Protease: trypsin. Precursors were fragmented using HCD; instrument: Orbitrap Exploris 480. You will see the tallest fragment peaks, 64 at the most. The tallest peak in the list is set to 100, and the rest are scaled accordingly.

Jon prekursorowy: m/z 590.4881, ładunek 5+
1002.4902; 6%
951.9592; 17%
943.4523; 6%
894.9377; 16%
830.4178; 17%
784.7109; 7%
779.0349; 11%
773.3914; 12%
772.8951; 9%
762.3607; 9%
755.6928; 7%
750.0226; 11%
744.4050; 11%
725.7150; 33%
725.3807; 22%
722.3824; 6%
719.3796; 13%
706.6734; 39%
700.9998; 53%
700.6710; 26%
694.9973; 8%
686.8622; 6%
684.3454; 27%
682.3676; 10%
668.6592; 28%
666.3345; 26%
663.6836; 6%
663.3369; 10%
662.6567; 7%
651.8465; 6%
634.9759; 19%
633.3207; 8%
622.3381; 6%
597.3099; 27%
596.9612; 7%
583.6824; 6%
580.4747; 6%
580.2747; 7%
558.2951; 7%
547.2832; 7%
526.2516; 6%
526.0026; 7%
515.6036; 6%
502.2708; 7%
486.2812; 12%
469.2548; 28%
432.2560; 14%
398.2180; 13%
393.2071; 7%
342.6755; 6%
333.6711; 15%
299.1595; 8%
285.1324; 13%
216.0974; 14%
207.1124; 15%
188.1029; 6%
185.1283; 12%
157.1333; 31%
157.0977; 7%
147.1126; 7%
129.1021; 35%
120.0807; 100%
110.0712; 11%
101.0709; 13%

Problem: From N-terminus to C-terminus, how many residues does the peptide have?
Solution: Length: 25 residues.

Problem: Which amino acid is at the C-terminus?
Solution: Lysine, i.e. K.

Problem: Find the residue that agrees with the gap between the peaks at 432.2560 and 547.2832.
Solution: The gap equals 115.0272 and corresponds to aspartate (D), which has a residue mass of 115.0269.

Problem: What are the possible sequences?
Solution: HFLAQSFNTNEDTAEKLRSPDDERK
Reliability: 0.99

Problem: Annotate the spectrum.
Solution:
  120.0807 immonium F
  706.6734 y18+++
  129.1021 y1-H2O
  157.1333 LA-CO internal
  469.2548 b4
  668.6592 y17+++
  597.3099 b5
  684.3454 b6
  666.3345 b6-H2O
  634.9759 y16+++
  830.4178 y14++
  951.9592 y16++
  894.9377 y15++
  333.6711 b6-H2O++
  432.2560 y3
  216.0974 QS internal
  101.0709 immonium Q
  285.1324 b2
  398.2180 b3
  185.1283 LA internal
  773.3914 y13++ iso1
  110.0712 immonium H
  772.8951 y13++
  299.1595 b5++
  558.2951 y9++
  755.6928 y19+++
  596.9612 y15+++
  784.7109 y20+++
  547.2832 y4
  147.1126 y1
  622.3381 y10++
  188.1029 QS-CO internal
  686.8622 y11++
  1002.4902 y8
  722.3824 y12++
  943.4523 y16-NH3++
  515.6036 y13+++
  342.6755 b6++

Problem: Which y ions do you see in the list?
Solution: y1, y3, y4, y8, y9, y10, y11, y12, y13, y14, y15, y16, y17, y18, y19 and y20.

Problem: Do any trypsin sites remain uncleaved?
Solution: 3, on the C-terminal side of K16, R18 and R24.